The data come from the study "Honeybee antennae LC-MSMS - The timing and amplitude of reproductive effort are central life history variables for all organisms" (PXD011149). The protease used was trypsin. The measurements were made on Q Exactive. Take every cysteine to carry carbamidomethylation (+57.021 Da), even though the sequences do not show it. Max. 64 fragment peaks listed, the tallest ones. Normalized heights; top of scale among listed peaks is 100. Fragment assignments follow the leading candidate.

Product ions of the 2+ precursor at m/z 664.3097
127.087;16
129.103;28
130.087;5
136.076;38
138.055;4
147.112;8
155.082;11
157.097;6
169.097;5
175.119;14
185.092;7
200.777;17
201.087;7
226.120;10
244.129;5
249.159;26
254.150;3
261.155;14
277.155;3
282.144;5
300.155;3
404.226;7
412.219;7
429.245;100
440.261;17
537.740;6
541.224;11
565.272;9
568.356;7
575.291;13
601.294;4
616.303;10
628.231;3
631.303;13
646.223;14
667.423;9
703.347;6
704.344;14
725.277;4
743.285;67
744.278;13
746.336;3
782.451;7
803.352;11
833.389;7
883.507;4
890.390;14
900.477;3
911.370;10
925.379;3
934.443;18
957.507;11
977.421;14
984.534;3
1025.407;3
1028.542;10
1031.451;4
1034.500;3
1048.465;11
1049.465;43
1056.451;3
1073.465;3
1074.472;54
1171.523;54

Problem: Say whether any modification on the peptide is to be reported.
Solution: Yes. Mods: deamidation on N8.

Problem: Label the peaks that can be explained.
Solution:
- 147.112: y1
- 261.155: y2
- 429.245: y4
- 631.303: y6
- 746.336: y7
- 803.352: y8
- 890.390: y9
- 977.421: y10
- 1074.472: y11
- 537.740: y11^2+
- 1171.523: y12
- 157.097: b2
- 254.150: b3
- 130.087: y1-NH3
- 244.129: y2-NH3
- 412.219: y4-NH3
- 1056.451: y11-H2O
- 1049.465: b12-H2O
- 129.103: a2
- 127.087: internal GP-CO
- 155.082: internal GP
- 169.097: internal PA
- 185.092: internal PS
- 282.144: internal PPS
- 541.224: internal PPSSGN(deam)

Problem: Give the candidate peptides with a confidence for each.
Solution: VGPPSSGN(deam)SDPANK, confident